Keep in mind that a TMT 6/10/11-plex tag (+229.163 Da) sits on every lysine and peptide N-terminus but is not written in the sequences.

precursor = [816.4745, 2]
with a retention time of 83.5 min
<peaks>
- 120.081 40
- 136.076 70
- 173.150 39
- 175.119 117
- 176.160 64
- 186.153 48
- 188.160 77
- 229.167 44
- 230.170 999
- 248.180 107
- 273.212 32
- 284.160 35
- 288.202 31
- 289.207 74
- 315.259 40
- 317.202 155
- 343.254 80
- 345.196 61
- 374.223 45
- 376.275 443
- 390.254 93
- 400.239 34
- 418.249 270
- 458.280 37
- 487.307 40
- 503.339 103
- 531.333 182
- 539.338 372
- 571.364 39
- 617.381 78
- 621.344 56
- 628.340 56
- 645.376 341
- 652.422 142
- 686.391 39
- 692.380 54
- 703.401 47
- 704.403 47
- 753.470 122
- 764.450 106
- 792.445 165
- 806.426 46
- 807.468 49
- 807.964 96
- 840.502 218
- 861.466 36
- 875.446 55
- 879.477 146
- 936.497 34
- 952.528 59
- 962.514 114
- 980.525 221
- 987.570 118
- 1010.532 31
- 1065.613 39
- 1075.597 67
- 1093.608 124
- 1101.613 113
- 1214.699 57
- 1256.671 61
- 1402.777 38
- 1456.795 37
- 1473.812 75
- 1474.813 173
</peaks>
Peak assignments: y1 376.28, y2 539.34, y3 652.42, y4 753.47, y5 840.50, y6 987.57, y7 1101.61, y8 1214.70, b1 317.20, b2 418.25, b3 531.33, b4 645.38, b5 792.45, b6 879.48, b7 980.53, b8 1093.61, b9 1256.67, b2-H2O 400.24, b6-H2O 861.47, b7-H2O 962.51, b8-H2O 1075.60, a1 289.21, a2 390.25, a3 503.34, a4 617.38, a5 764.45, a7 952.53, a8 1065.61, precursor-H2O++ 807.47, precursor-NH3++ 807.96, imm(F) 120.08, imm(Y) 136.08, intact tag 230.17
First choice: STLNFSTIYK
Confidence in the match: 99%
Lower-ranked matches: none close
Modified residues: only the fixed ones
Calculated mass: 1630.9336 Da
Precursor mass error: +0.5 ppm
Backbone bonds with an ion: 9 of 9
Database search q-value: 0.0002
Protein match: E3 ubiquitin-protein ligase listerin (Ltn1, Q9VW09)
Taxon: Drosophila melanogaster
Stretches of unproven order: none

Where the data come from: Sample species: Drosophila melanogaster. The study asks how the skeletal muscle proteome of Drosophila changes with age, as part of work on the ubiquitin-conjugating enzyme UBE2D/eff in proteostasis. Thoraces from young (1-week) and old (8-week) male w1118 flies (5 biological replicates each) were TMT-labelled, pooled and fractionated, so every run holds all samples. Enzyme used for proteolysis: trypsin. The measurements used Orbitrap Fusion as the mass spectrometer and HCD for fragmentation.